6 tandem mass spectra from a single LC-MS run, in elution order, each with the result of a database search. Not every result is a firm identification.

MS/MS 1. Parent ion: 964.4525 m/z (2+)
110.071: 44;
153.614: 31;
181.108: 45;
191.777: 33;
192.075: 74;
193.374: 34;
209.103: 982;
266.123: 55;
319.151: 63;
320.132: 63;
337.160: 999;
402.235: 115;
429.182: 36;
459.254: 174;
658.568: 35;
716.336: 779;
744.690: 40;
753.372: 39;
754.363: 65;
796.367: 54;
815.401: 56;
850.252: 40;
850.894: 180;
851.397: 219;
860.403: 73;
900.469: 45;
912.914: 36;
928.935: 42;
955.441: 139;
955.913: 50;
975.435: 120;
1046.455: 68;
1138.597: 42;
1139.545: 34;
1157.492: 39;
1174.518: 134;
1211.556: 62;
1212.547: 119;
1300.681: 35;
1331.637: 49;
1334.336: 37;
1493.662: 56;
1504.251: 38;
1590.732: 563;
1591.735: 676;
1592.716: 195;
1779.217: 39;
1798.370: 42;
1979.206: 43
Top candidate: AHQPYGVQAC[Carbamidomethyl]VPC[Carbamidomethyl]GPGTK selected as M+1
Assignment confidence: high, 90%
Assigned peaks: {"Imm-H": 110.071, "a2": 181.108, "b2": 209.103, "internal HQ": 266.123, "b3-H2O": 319.151, "b3-NH3": 320.132, "b3": 337.160, "y4": 402.235, "y5": 459.254, "y7": 716.336, "b7": 753.372, "y8": 815.401, "y16-H2O++": 850.894, "y16-NH3++": 851.397, "prec-NH3++": 955.441, "y9": 975.435, "y10": 1046.455, "y11-NH3": 1157.492, "y11": 1174.518, "b11": 1211.556, "y14": 1493.662, "y15": 1590.732, "y15 isotope": 1591.735}

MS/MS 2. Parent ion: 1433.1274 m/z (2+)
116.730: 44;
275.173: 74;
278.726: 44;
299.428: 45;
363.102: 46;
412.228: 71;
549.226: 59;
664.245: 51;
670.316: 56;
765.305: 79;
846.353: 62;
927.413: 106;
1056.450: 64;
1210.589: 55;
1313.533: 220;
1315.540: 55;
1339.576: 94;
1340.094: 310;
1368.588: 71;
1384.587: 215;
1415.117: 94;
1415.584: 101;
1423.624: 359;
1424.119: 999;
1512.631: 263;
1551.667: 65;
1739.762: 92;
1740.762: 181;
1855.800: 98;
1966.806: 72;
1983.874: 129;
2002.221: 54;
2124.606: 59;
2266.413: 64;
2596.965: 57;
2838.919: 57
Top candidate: EGPGPEDTVQDN[Deamidated]LGAAGAEEEQEEHQK
Assignment confidence: moderate, 70%
Alternatives: EGPGPEDTVQDNLGAAGAEEEQEEHQK selected as M+1 [very low, 20%]
Either deamidation, or the instrument picked a heavier isotope.
Assigned peaks under the best match: {"y2": 275.173, "y3": 412.228, "b6-H2O": 549.226, "b7-H2O": 664.245, "y5": 670.316, "b8-H2O": 765.305, "y7": 927.413, "y8": 1056.450, "y25++": 1340.094, "y26++": 1368.588, "y12": 1384.587, "prec-H2O++": 1424.119, "y14": 1512.631, "y16": 1740.762, "y17": 1855.800, "y18-NH3": 1966.806, "y18": 1983.874}

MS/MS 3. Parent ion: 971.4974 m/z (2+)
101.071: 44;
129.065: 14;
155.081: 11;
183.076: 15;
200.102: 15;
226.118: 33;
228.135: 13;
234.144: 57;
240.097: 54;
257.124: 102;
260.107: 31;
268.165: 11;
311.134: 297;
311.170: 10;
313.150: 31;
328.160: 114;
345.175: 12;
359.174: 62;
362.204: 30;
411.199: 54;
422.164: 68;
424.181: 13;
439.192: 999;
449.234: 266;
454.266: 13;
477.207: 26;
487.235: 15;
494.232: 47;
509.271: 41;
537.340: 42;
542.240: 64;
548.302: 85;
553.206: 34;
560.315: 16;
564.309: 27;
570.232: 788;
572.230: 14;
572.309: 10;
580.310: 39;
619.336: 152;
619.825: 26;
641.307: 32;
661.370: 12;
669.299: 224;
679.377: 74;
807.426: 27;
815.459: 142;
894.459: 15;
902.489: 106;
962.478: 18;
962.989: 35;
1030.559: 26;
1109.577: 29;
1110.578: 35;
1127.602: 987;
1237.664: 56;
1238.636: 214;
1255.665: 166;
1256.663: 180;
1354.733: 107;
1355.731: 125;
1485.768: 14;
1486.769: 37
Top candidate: QAQQMVQPQSPVAVSQSK selected as M+1
Assignment confidence: high, 90%
Assigned peaks: {"a1": 101.071, "b2-NH3": 183.076, "b2": 200.102, "internal QP": 226.118, "internal VQ": 228.135, "y2": 234.144, "internal QQ": 257.124, "internal QM": 260.107, "internal PVA": 268.165, "b3-NH3": 311.134, "internal PQS": 313.150, "b3": 328.160, "y3-NH3": 345.175, "internal QMV": 359.174, "y3": 362.204, "b4-NH3": 439.192, "y4": 449.234, "internal PVAVS": 454.266, "internal QQMV": 487.235, "internal PQSPV": 509.271, "y5": 548.302, "y11++": 564.309, "b5-NH3": 570.232, "internal PQSPVA": 580.310, "y6": 619.336, "y12-NH3++": 619.825, "b6-NH3": 669.299, "y15++": 807.426, "y8": 815.459, "y9": 902.489, "prec-NH3++": 962.478, "y10": 1030.559, "y11-NH3": 1110.578, "y11": 1127.602, "y12-H2O": 1237.664, "y12-NH3": 1238.636, "y12": 1255.665, "y12 isotope": 1256.663, "y13": 1354.733, "y13 isotope": 1355.731, "y14": 1485.768, "y14 isotope": 1486.769}

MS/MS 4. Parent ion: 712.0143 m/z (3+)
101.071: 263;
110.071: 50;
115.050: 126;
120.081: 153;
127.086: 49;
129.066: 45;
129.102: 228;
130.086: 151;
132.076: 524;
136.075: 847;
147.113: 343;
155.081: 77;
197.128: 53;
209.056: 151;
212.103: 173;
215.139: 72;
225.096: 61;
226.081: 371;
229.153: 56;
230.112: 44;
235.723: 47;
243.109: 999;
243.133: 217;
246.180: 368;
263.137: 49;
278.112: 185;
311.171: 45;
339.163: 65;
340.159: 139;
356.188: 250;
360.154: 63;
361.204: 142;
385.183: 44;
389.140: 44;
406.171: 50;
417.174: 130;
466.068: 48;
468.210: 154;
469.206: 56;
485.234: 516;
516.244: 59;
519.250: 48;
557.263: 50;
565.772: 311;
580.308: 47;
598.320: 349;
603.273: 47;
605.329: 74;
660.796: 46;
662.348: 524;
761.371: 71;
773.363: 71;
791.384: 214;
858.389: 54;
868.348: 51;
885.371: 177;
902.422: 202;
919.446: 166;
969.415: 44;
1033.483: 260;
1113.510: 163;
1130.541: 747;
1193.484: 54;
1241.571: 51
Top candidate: NQLEIYNQPNQEGPFDVK selected as M+1
Assignment confidence: high, 90%
Assigned peaks: {"Imm-Q": 101.071, "Imm-F": 120.081, "internal GP-CO": 127.086, "y1-H2O": 129.102, "y1-NH3": 130.086, "Imm-Y": 136.075, "y1": 147.113, "internal GP": 155.081, "internal PN": 212.103, "internal LE-CO": 215.139, "b2-H2O": 225.096, "b2-NH3": 226.081, "y2-NH3": 229.153, "b2": 243.109, "internal LE": 243.133, "y2": 246.180, "internal YN": 278.112, "b3-NH3": 339.163, "internal NQP": 340.159, "b3": 356.188, "internal PFD": 360.154, "y3": 361.204, "internal YNQ": 406.171, "internal GPFD": 417.174, "b4-NH3": 468.210, "b4": 485.234, "internal IYNQ": 519.250, "y10-NH3++": 557.263, "y10++": 565.772, "b5-H2O": 580.308, "b5": 598.320, "y5": 605.329, "y6": 662.348, "b6": 761.371, "y7-H2O": 773.363, "y7": 791.384, "b7-NH3": 858.389, "y8-NH3": 902.422, "y8": 919.446, "y9": 1033.483, "y10-NH3": 1113.510, "y10": 1130.541, "y11-NH3": 1241.571}

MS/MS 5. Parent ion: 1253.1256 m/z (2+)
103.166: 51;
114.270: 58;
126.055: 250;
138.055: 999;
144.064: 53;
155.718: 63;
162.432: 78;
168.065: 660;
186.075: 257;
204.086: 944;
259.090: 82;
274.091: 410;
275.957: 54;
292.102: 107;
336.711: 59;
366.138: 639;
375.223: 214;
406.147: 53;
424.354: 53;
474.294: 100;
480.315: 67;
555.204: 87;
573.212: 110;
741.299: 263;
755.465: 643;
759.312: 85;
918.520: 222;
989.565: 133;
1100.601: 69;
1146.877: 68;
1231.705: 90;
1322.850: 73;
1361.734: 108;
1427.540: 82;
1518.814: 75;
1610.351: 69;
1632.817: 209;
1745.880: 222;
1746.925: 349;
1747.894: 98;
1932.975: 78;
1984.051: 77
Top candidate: EEENASVIDSAELQAYPALVVEK selected as M+1
Assignment confidence: moderate, 65%
Alternatives: EEENASVIDSAELQ[Deamidated]AYPALVVEK [very low, 20%]
Either deamidation, or the instrument picked a heavier isotope.
Assigned peaks under the best match: {"b2": 259.090, "y3": 375.223, "y4": 474.294, "internal PALVV": 480.315, "b5-H2O": 555.204, "b5": 573.212, "b7-H2O": 741.299, "y7": 755.465, "b7": 759.312, "y8": 918.520, "y9": 989.565, "y10-NH3": 1100.601, "y15": 1632.817}

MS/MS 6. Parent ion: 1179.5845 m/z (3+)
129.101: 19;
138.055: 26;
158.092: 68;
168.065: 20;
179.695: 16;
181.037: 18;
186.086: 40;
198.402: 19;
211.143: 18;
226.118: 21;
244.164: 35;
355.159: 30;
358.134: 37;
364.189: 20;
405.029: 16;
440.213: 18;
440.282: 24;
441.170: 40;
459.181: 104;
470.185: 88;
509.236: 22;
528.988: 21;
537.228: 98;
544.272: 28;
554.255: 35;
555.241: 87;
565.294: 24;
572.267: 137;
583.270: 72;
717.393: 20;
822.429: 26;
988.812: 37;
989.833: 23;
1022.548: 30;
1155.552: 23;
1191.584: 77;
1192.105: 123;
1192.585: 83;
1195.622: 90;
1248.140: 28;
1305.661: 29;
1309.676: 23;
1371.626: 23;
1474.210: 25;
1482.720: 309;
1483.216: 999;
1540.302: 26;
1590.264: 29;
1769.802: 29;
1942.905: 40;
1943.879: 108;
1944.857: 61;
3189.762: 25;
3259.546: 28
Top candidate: NAGDTLPQEDLPLTKPEMFENPLYGSLSSFPK selected as M+1
Assignment confidence: high, 90%
Assigned peaks: {"y1-H2O": 129.101, "a2": 158.092, "b2": 186.086, "y2": 244.164, "internal PQE": 355.159, "b4": 358.134, "internal PLTK": 440.282, "b5-H2O": 441.170, "b5": 459.181, "internal PQED": 470.185, "a6": 544.272, "b6-H2O": 554.255, "b6-NH3": 555.241, "y5": 565.294, "b6": 572.267, "internal PQEDL": 583.270, "y8": 822.429, "y21++": 1191.584, "y11": 1195.622, "y22++": 1248.140, "y23++": 1305.661, "y12": 1309.676, "y26-NH3++": 1474.210, "y26++": 1482.720, "y26++ isotope": 1483.216, "y17": 1942.905}

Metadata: The sample was obtained from Homo sapiens. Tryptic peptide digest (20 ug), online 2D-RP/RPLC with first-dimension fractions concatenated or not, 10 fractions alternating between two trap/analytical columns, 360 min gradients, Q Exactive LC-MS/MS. Recorded for this sample: fraction: 02. Cleavage enzyme: trypsin. Fragmentation method: HCD.